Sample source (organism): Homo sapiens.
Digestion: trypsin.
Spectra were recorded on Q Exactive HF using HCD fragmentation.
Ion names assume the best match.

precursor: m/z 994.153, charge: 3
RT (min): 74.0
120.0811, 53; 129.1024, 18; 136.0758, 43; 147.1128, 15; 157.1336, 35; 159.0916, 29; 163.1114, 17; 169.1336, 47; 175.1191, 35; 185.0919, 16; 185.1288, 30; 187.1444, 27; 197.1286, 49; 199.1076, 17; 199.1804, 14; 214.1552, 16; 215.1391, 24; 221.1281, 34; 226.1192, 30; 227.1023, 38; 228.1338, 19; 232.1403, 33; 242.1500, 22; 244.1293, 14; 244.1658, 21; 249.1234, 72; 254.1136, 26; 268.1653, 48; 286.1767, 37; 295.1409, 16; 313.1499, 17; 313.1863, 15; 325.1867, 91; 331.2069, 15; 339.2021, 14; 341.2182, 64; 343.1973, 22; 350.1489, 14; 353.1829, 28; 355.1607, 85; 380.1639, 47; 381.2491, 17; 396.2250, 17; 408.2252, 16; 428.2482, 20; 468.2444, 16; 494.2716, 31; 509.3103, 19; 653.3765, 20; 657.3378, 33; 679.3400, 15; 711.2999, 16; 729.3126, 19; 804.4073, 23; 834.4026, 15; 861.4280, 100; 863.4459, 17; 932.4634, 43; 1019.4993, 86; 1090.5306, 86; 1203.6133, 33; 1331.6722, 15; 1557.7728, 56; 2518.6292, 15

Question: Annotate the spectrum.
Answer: 175.1191 y1 +R, 232.1403 y2 +G, 331.2069 y3 +V, 494.2716 y4 +Y, 657.3378 y5 +Y, 804.4073 y6 +F, 861.4280 y7 +G, 932.4634 y8 +A, 1019.4993 y9 +S, 1090.5306 y10 +A, 1203.6133 y11 +L, 1331.6722 y12 +Q, 1557.7728 y14 +PE, 249.1234 b2 +TF, 380.1639 b3 +M, 729.3126 b5 +YW, 834.4026 y15-H2O 2+, 711.2999 b5-H2O, 221.1281 a2, 157.1336 int(LA-CO), 169.1336 int(VP-CO), 185.0919 int(PS), 185.1288 int(LA), 197.1286 int(VP), 199.1076 int(PE-CO), 214.1552 int(QL-CO), 226.1192 int(QP), 227.1023 int(PE), 228.1338 int(VQ), 242.1500 int(QL), 313.1863 int(QLA), 325.1867 int(PVQ), 343.1973 int(LASA), 350.1489 int(YW), 355.1607 int(QPE), 468.2444 int(PEQL), 679.3400 int(PVQPEQ), 120.0811 imm F, 136.0758 imm Y, 159.0916 imm W

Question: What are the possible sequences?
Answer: TFMYWPSSVPVQPEQLASAGFYYVGR
Posterior probability: 0.99

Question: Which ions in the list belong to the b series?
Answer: b2, b3 and b5.

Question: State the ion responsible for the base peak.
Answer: Peak m/z 861.4280 -> y7: the last 7 residues (GFYYVGR), charge 1+.

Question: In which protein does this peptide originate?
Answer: Baculoviral IAP repeat-containing protein 2 (BIRC2, Q13490), residues 275 to 300.